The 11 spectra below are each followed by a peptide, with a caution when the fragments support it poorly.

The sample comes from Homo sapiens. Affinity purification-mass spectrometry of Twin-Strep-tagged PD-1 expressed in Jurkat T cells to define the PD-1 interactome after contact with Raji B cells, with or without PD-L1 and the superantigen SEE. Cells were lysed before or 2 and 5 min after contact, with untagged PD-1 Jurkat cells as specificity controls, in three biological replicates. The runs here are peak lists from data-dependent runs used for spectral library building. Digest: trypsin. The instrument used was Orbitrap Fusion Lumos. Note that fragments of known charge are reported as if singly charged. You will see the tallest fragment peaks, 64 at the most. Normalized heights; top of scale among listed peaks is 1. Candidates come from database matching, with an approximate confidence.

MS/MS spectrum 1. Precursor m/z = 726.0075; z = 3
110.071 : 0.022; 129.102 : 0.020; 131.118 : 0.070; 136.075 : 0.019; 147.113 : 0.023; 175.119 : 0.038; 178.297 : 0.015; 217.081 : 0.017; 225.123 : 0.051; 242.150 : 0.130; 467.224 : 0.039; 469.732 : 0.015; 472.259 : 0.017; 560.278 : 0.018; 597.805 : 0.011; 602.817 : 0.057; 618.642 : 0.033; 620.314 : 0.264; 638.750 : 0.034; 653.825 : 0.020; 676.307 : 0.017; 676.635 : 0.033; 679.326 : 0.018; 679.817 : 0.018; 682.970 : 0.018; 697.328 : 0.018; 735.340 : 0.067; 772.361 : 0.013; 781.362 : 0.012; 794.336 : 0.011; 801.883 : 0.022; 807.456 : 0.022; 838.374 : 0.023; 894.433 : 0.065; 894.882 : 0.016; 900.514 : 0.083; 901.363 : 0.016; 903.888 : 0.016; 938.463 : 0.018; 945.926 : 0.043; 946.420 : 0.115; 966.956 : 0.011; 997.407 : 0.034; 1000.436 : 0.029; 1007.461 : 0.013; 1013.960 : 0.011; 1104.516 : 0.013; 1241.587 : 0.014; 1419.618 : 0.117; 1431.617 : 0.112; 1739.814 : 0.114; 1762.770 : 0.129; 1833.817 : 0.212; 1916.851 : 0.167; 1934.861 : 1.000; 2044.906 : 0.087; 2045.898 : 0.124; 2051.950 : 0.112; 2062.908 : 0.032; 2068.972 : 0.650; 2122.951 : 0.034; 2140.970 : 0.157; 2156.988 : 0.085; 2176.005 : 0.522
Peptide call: LQTASDESYKDPTNIQLSK and a calcium ion in place of two protons (+37.947 Da), position not fixed by the fragments (40%) or something unlisted (60%)
Interpreted peaks:
- 1934.86: y17
- 2176.01: precursor
- 1833.82: y16
- 1916.85: y17-H2O
- 242.15: b2
- 1762.77: y15
- 2045.90: y18-NH3
- 2044.91: y18-H2O
- 900.51: y8
- 225.12: b2-NH3
- 638.75: b11++
- 2062.91: y18
- 147.11: y1
- 838.37: y14++
- 129.10: y1-H2O
- 136.08: imm Y

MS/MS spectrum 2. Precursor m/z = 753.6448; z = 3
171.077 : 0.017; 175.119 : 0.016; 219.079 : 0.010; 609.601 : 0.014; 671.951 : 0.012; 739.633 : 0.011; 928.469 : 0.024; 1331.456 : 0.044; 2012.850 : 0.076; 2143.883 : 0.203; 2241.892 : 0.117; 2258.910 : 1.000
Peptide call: DMGEMVTQGQTDAQYMFLR with a calcium ion in place of two protons (+37.947 Da) (unlocalised) (40%) or something unlisted (60%)
Interpreted peaks:
- 2258.91: precursor
- 2143.88: y18
- 2012.85: y17
- 1331.46: b12
- 928.47: y7
- 175.12: y1
- 219.08: a2

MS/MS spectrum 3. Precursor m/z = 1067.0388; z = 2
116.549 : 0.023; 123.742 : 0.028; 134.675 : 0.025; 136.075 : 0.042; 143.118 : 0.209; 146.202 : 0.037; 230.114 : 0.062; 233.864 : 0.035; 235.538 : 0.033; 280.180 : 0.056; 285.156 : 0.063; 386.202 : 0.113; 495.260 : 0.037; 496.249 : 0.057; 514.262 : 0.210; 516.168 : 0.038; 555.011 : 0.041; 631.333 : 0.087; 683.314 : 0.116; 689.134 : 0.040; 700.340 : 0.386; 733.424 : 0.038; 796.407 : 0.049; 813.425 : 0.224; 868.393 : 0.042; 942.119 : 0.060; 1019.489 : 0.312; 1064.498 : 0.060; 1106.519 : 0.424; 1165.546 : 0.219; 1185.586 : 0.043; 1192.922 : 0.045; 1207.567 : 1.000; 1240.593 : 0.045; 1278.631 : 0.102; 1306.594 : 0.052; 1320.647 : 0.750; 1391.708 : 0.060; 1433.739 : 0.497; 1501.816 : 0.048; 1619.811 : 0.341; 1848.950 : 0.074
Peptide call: unassigned

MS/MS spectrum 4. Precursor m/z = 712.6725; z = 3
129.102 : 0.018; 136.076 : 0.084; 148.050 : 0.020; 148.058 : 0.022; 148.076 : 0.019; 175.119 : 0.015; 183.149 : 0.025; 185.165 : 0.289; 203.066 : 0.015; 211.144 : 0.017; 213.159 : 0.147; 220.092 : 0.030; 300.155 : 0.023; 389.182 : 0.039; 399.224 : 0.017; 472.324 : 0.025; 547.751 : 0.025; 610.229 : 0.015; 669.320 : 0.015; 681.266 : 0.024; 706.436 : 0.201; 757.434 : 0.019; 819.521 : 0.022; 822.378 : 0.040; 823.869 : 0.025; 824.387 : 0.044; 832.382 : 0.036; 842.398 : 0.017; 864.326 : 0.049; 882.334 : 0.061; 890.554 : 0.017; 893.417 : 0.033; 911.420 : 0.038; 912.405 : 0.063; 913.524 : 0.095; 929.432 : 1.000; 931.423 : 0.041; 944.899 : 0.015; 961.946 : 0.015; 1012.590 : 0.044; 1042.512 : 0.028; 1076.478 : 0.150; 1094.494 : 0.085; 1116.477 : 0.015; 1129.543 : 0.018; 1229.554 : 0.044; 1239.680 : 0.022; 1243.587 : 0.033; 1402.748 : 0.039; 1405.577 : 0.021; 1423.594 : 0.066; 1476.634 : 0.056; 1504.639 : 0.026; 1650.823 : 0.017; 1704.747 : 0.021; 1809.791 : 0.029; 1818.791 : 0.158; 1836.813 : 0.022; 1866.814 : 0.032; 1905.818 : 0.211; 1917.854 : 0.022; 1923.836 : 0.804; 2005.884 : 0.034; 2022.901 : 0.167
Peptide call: unidentified

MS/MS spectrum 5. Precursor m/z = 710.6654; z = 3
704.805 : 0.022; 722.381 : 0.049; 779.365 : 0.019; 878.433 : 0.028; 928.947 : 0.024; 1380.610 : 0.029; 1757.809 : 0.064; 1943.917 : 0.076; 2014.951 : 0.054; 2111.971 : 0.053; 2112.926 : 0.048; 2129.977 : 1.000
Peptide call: DASVAEAWLLGQEPYLSSR + a calcium ion in place of two protons (+37.947 Da) (site open) (40%) or something unlisted (60%)
Interpreted peaks:
- 2129.98: precursor
- 1943.92: y17
- 1757.81: y15
- 2014.95: y18
- 722.38: y6
- 928.95: y16++

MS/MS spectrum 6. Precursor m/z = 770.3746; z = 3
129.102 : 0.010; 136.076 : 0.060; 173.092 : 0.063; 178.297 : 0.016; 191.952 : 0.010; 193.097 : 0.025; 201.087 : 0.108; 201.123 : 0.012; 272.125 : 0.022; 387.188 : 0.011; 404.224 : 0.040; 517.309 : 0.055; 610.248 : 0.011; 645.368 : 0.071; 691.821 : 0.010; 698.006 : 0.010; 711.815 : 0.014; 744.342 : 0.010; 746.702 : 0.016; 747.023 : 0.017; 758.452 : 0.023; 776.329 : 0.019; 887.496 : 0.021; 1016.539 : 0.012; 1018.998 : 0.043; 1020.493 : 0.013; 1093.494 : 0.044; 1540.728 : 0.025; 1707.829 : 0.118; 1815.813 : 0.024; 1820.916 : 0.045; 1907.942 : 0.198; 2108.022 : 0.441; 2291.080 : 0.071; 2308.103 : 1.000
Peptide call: no confident match

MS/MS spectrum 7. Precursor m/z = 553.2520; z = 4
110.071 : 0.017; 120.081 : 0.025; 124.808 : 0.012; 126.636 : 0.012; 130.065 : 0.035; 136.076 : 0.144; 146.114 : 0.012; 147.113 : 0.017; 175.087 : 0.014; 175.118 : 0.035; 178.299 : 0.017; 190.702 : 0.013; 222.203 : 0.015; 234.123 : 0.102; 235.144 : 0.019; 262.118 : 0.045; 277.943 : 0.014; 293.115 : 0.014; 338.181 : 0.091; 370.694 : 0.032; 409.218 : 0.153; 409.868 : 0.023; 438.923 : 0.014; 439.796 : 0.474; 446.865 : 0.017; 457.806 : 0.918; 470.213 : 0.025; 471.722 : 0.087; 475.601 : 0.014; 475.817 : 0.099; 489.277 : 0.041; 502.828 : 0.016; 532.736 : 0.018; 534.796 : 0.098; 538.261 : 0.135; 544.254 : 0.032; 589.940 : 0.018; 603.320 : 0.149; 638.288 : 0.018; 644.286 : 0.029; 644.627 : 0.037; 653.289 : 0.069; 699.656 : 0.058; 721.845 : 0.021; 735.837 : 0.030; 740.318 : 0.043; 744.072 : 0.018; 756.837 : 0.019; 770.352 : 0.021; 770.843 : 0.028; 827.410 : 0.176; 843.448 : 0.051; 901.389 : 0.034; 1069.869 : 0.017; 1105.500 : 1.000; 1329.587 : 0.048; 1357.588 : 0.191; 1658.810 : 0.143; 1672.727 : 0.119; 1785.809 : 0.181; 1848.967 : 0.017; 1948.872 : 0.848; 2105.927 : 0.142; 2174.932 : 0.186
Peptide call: NFYELSPHIFALSDEAYR plus a calcium ion in place of two protons (+37.947 Da), site not determined (90%)
Interpreted peaks:
- 1105.50: precursor++
- 1948.87: y16
- 1357.59: b11
- 1785.81: y15
- 409.22: y3
- 136.08: imm Y
- 538.26: y4
- 1672.73: b14
- 234.12: a2
- 338.18: y2
- 653.29: y5
- 1329.59: a11
- 262.12: b2
- 740.32: y6
- 175.12: y1
- 901.39: b15++
- 735.84: b12++
- 770.84: b13-NH3++
- 120.08: imm F
- 770.35: b13-H2O++
- 110.07: imm H

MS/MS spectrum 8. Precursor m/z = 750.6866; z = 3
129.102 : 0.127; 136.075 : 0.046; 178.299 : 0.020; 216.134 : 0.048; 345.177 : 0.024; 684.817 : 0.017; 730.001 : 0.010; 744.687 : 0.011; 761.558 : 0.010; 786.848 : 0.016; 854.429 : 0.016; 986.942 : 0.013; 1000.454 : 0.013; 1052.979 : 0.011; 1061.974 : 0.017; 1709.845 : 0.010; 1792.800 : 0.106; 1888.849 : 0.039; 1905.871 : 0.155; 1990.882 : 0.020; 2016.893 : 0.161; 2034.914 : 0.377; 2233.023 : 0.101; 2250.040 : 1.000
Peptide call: SKELTTEIDNNIEQISSYK with a calcium ion in place of two protons (+37.947 Da); the site is not settled (40%) or something unlisted (60%)
Interpreted peaks:
- 2250.04: precursor
- 2034.91: y17
- 2016.89: y17-H2O
- 1905.87: y16
- 129.10: y1-H2O
- 1792.80: y15
- 216.13: b2
- 136.08: imm Y
- 1888.85: y16-NH3
- 345.18: b3
- 854.43: y7
- 786.85: y13-H2O++
- 744.69: precursor-H2O+++

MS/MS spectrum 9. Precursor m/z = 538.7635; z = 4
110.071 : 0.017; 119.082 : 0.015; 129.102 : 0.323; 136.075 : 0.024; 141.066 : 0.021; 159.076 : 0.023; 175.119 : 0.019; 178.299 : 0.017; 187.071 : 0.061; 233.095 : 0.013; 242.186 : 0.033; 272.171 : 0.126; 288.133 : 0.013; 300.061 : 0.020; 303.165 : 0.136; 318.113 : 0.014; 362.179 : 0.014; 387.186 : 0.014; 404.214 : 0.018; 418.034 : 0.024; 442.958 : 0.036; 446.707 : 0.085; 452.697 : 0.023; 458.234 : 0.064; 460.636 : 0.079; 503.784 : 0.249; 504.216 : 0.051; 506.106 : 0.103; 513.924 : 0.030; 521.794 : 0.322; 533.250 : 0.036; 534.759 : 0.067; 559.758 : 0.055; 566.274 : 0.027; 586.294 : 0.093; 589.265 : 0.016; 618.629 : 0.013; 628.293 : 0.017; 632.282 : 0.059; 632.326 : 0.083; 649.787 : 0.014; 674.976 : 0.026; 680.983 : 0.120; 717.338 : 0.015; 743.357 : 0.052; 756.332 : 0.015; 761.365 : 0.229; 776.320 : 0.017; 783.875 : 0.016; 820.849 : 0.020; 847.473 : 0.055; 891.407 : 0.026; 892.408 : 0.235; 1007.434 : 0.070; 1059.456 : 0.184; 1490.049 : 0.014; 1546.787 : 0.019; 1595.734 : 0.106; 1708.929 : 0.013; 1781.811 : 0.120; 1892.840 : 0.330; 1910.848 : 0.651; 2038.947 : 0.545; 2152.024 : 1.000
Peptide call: IKEWYEK[Carbamidomethyl]HGNSHQGEPR (45%) or IKEWYE[Carbamidomethyl]KHGNSHQGEPR (25%) or something unlisted (30%)
Interpreted peaks (best match):
- 2152.02: precursor
- 1910.85: y15
- 2038.95: y16
- 1892.84: y15-H2O
- 272.17: y2
- 1781.81: y14
- 1595.73: y13
- 586.29: y5
- 458.23: y4
- 559.76: y10++
- 242.19: b2
- 891.41: y14++
- 136.08: imm Y
- 175.12: y1
- 110.07: imm H
- 783.88: b12++
- 362.18: y6++

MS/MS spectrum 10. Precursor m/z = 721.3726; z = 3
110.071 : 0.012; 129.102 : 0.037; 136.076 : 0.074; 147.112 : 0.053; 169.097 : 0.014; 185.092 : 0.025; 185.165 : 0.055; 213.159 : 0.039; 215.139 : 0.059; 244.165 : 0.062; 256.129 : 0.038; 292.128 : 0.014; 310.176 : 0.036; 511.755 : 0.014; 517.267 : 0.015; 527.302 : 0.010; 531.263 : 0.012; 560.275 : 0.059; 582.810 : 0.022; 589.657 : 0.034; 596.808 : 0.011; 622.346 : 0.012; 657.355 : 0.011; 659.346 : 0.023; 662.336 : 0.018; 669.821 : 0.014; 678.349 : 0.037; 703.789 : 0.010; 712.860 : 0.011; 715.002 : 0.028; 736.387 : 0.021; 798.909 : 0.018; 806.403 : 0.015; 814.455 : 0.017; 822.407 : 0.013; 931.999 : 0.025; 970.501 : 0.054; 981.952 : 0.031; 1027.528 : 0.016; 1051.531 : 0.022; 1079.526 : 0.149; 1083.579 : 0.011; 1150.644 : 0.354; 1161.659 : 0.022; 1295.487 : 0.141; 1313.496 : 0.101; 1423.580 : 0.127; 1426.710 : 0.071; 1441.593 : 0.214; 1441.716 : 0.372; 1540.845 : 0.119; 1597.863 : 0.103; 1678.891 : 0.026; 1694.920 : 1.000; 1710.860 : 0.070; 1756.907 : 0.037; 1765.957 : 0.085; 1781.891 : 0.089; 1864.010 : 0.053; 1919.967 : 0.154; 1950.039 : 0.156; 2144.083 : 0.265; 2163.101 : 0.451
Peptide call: ELYE[Carbamidomethyl]RPPHLYAVANAAYK (30%) or ELYERPPH[Carbamidomethyl]LYAVANAAYK (25%) or [Carbamidomethyl]-ELYERPPHLYAVANAAYK (10%) or something unlisted (35%)
Interpreted peaks (best match):
- 1919.97: y16
- 1079.53: b8
- 1781.89: b15
- 136.08: imm Y
- 1426.71: b11
- 1710.86: b14
- 215.14: a2
- 970.50: y9
- 147.11: y1
- 129.10: y1-H2O
- 1756.91: y15
- 310.18: y2
- 659.35: y12++
- 1051.53: a8
- 798.91: b13++
- 669.82: b10-NH3++
- 110.07: imm H
- 531.26: b8-H2O++
- 596.81: b9++
- 1083.58: y10

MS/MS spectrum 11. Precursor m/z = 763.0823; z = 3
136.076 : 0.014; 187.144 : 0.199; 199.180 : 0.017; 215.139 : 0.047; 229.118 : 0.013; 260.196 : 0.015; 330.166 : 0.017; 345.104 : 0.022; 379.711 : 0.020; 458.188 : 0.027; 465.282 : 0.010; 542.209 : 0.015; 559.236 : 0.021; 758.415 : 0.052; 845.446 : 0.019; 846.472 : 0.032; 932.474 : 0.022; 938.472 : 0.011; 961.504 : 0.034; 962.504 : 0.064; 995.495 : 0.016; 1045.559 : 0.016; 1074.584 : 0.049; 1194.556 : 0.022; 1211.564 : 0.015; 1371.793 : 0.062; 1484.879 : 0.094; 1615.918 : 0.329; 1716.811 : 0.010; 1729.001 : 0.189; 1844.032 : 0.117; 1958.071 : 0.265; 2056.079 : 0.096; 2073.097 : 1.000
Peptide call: no peptide assigned